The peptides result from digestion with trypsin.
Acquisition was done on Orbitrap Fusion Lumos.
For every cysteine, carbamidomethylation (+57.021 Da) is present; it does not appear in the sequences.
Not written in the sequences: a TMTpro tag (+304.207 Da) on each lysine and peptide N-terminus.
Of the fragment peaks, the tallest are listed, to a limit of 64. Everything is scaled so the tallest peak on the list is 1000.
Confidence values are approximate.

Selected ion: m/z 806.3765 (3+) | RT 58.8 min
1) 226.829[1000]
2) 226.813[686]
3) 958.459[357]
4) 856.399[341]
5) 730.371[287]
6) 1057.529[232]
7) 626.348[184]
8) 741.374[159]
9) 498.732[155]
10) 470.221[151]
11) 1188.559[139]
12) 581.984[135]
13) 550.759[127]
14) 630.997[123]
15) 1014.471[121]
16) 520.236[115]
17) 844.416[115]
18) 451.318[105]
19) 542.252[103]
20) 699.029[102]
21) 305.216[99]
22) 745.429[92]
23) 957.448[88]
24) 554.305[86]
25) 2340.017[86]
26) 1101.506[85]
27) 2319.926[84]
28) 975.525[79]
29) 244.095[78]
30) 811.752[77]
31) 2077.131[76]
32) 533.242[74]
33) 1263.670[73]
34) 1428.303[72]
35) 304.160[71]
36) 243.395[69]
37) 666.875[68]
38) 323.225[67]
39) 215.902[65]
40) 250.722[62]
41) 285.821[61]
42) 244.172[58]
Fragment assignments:
- 304.16: y2
- 520.24: y4
- 730.37: y6
- 844.42: y7
- 958.46: y8
- 1057.53: y9
- 1188.56: y10
- 626.35: b3
- 741.37: b4
- 856.40: b5
- 957.45: b6
- 1014.47: b7
- 1101.51: b8
- 305.22: whole tag
Top candidate: GYTDDTGSQMVNNPLSEQ(deam)R (99%)
Mods: deamidation on Q18; Formula: C93[13C]7H158N26[15N]2O39S; Theoretical neutral mass: 2416.1137 Da; Backbone bonds with an ion: 13 of 18; Organism: Bdellovibrio bacteriovorus; Stretches of unproven order: G1-T3, P14-L15, S16-E17, Q18-R19